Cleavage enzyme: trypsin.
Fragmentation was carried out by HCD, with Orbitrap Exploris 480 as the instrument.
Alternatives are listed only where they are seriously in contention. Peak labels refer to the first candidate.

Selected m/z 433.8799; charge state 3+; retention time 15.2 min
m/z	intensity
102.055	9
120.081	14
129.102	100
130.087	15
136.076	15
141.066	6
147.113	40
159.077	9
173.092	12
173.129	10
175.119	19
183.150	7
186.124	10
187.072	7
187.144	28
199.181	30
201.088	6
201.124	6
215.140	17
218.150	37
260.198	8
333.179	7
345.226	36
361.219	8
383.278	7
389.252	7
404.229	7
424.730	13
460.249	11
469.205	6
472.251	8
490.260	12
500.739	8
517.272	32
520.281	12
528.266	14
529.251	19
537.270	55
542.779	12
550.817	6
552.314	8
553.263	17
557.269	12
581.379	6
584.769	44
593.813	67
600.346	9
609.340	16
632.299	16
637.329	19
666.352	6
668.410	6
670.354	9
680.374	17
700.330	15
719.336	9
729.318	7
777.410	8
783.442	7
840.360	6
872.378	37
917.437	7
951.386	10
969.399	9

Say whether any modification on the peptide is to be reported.
The answer is no.

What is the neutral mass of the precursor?
It is 1298.618 Da, since (m/z − 1.00728) × 3 gives that value.

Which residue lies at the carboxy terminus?
Lysine (K).

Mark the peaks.
147.113	y(1) +K
218.150	y(2) +A
333.179	y(3) +D
553.263	y(5) +GY
700.330	y(6) +F
872.378	y(8) +GD
500.739	y(9)++ +K
529.251	y(10)++ +G
129.102	y(1)-H2O
130.087	y(1)-NH3
201.124	y(2)-NH3
584.769	y(11)-H2O++
215.140	a(2)
102.055	E immonium
120.081	F immonium
136.076	Y immonium

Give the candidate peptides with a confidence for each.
{"IEGKGDFGYDAK": "very high, 99%"}